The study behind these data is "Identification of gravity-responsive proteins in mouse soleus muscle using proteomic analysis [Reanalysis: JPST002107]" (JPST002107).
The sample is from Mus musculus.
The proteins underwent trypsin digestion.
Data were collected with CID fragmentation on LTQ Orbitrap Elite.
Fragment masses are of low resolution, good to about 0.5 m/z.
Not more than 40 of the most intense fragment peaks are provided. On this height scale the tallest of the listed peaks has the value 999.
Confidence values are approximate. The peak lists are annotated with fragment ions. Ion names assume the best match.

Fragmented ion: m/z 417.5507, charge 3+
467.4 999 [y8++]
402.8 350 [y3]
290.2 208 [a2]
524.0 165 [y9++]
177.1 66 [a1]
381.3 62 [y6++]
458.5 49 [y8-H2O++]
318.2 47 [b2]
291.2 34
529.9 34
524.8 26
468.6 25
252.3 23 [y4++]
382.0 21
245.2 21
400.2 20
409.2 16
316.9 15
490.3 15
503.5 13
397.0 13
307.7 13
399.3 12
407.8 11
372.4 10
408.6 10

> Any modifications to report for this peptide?
Yes, specifically carbamidomethylation on the N-terminus.

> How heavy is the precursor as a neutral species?
It comes to 1249.630 Da, via (m/z − 1.00728) × 3.

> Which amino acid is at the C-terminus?
K, that is, lysine.

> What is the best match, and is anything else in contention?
{"(cam)-FLGDEETVRK": "probable, 85%"}